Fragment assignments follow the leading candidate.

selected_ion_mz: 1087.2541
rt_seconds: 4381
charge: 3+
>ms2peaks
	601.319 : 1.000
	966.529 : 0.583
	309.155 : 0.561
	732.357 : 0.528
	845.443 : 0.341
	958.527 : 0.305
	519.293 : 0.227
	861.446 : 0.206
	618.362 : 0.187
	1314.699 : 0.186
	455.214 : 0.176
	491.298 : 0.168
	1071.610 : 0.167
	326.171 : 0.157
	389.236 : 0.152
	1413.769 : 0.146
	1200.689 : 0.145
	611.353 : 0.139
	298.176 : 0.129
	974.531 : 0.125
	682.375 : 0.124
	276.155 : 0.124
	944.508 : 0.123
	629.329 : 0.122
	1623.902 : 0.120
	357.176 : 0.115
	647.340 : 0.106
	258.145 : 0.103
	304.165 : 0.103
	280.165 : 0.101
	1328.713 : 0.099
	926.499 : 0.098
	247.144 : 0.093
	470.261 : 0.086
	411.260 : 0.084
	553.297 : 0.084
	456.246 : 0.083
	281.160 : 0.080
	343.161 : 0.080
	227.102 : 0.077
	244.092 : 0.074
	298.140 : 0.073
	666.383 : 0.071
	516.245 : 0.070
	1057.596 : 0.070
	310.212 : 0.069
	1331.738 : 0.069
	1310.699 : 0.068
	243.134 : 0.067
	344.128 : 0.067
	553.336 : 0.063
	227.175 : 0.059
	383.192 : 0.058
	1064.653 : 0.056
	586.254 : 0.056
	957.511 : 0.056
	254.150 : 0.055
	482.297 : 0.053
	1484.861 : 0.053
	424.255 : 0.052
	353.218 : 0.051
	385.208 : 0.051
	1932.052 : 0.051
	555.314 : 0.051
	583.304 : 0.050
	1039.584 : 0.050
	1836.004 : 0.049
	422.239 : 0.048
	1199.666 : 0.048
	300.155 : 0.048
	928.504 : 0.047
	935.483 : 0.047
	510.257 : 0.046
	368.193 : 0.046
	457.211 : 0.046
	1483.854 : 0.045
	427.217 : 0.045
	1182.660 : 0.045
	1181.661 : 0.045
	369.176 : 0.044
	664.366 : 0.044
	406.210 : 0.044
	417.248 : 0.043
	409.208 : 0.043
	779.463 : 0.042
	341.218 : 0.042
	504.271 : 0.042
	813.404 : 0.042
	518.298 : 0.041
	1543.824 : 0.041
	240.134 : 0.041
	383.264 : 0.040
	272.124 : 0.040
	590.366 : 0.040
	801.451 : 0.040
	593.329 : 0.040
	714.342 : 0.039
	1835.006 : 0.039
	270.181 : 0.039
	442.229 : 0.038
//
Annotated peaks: y2+ 276.155; y3+ 389.236; y4+ 504.271; y5+ 601.319; y6+ 732.357; y7+ 845.443; y8+ 958.527; y9+ 1071.610; y11+ 1314.699; y12+ 1413.769; y14+ 1623.902; y16+ 1835.006; y17+ 1932.052; y17++ 966.529; b2+ 247.144; b3+ 304.165; b4+ 417.248; b5+ 518.298; b6+ 647.340; b9+ 944.508; b10+ 1057.596; b12+ 1199.666; b13+ 1328.713; y2-H2O+ 258.145; y5-H2O+ 583.304; y6-H2O+ 714.342; b6-H2O+ 629.329; b9-H2O+ 926.499; b10-H2O+ 1039.584; b12-H2O+ 1181.661; b13-H2O+ 1310.699; int. EP 227.102; int. II 227.175; int. EL 243.134; int. NE 244.092; int. VGL 270.181; int. AAE 272.124; int. PSI-H2O 280.165; int. AEP 298.140; int. PSI 298.176; int. PPN 309.155; int. PIV 310.212; int. PDI 326.171; int. VNE 343.161; int. MPD 344.128; int. NEL 357.176; int. AAEP 369.176; int. IAAE 385.208; int. PPNP 406.210; int. PSII 411.260; int. PNPI 422.239; int. NPIV 424.255; int. EPSI 427.217; int. PDIE 455.214; int. IVNE 456.246; int. IMPD 457.211; int. NELI 470.261; int. PSIIA 482.297; int. PPNPI 519.293; int. PIVNE 553.297; int. PSIIAA 553.336; int. PPNPIV 618.362; int. PIVNEL 666.383; b12-H2O+ iso1 1182.660; y16+ iso1 1836.004
Matches:
- FVGLTEPSIIAAEPPNPIVNELIIMPDIEK (prob. 99%)
PTMs: none; Formula: C150H243N33O45S; Error: -1.7 ppm; Explained intensity: 78%; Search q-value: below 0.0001; Protein match: Pyrimidine/purine nucleotide 5'-monophosphate nucleosidase (VSAL_I0695, B6EGG4); Measured neutral mass: 3258.740 Da

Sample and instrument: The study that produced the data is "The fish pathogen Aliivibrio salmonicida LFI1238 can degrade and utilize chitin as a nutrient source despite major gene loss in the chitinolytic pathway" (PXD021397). The analysed material came from Aliivibrio salmonicida LFI1238. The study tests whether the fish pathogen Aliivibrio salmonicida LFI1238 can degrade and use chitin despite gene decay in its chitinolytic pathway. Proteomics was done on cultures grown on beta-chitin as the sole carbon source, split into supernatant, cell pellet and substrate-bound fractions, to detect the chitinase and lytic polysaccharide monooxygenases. Sample details: strain: LFI1238; medium: minimal medium with 1% beta-chitin as sole carbon source; time: mid-exponential phase. Protein cleavage by trypsin. Acquired on Q Exactive with HCD.